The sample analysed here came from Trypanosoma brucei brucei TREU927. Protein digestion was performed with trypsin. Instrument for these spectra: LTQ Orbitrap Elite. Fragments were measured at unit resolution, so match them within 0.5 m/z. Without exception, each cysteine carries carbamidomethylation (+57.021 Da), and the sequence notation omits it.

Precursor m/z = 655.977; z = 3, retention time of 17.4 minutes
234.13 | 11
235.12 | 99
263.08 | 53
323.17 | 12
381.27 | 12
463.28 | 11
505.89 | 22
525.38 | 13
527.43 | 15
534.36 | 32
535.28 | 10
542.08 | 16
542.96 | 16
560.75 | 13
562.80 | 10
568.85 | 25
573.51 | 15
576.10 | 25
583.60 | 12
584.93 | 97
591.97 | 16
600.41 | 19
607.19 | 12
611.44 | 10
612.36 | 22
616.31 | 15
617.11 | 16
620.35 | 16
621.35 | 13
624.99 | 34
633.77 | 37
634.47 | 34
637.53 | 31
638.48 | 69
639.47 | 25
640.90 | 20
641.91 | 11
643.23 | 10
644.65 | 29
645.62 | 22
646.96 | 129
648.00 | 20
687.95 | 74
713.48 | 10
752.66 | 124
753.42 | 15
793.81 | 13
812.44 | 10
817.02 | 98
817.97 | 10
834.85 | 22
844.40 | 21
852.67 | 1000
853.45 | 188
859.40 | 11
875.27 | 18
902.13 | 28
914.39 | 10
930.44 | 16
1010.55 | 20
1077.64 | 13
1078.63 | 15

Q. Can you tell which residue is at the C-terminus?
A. Residue: lysine (K).

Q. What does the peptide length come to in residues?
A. 17 residues in total.

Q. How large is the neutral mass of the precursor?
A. 1964.909 Da, obtained as 3 × (m/z − 1.00728).

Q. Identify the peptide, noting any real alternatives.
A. YVAEESTNANWKPEEAK 0.99

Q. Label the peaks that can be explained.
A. 235.12: a2; 263.08: b2; 568.85: y15^3; 584.93: y10-H2O^2; 644.65: y11^2; 687.95: y12^2; 752.66: y13^2; 817.02: y14^2; 852.67: y15^2

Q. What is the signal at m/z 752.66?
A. m/z 752.66: y13^2, the last 13 residues (ESTNANWKPEEAK), charge 2+.